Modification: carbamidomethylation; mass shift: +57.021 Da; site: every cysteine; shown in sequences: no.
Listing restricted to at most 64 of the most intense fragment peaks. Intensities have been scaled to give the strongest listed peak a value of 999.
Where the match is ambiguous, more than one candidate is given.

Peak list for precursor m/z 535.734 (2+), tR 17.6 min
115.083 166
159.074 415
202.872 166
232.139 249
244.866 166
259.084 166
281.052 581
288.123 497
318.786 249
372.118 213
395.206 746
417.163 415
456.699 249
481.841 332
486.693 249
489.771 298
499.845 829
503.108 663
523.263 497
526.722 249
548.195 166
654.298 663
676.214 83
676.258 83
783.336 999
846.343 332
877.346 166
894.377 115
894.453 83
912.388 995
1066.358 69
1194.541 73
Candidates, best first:
1. SAEEMQYGR - 99%
Calculated monoisotopic mass: 1069.4499 Da | Intensity explained: 56% | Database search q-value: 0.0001 | Observed mass: 1069.453 Da
Annotation: {"159.07": "b2", "232.14": "y2", "288.12": "b3", "395.21": "y3", "417.16": "b4", "456.70": "y7(2+)", "523.26": "y4", "526.72": "precursor-H2O(2+)", "548.20": "b5", "654.30": "y5", "676.26": "b6", "783.34": "y6", "894.38": "y7-H2O", "912.39": "y7"}

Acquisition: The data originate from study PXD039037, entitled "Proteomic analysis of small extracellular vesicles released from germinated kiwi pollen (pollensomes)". The sample was obtained from Actinidia chinensis. Sample details: material: extracellular vesicles from pollen; treatment: germinated pollen; medium: germination medium (10% sucrose, boric acid, calcium nitrate). The peptides result from digestion with trypsin. The mass spectrometer used for acquisition was TripleTOF 6600.